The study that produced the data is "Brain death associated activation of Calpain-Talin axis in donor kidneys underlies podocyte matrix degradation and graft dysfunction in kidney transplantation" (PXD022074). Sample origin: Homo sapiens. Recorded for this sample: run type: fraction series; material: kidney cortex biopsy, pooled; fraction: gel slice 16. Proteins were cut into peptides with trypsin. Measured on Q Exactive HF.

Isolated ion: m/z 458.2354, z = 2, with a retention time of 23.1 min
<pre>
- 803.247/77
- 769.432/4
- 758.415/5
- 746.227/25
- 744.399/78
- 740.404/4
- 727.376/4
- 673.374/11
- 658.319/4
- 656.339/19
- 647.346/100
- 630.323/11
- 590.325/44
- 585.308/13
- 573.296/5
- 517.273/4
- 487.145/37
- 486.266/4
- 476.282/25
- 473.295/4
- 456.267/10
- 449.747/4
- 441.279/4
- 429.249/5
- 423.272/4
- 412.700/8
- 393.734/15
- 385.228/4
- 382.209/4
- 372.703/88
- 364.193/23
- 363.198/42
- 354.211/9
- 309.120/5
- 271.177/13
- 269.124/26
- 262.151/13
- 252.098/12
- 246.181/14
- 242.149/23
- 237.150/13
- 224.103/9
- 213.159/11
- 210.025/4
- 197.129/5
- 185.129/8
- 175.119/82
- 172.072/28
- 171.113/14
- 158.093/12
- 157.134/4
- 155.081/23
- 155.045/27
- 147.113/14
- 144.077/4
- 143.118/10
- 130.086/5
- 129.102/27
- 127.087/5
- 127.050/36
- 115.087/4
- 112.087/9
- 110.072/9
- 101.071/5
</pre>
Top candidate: GNPGNITSR
ID confidence: 99%
Calculated mass: 914.4570 Da
Mass error: -0.8 ppm
Cleavages seen: 7 of 8
Neutral mass: 914.456 Da
Ion assignments:
- 175.119: y1
- 262.151: y2
- 363.198: y3
- 476.282: y4
- 590.325: y5
- 647.346: y6
- 744.399: y7
- 372.703: y7²⁺
- 172.072: b2
- 269.124: b3
- 158.093: y1-NH3
- 573.296: y5-NH3
- 630.323: y6-NH3
- 727.376: y7-NH3
- 364.193: y7-NH3²⁺
- 155.045: b2-NH3
- 252.098: b3-NH3
- 309.120: b4-NH3
- 144.077: a2
- 127.087: internal PG-CO
- 155.081: internal PG
- 382.209: internal PGNI
- 112.087: immonium R-NH3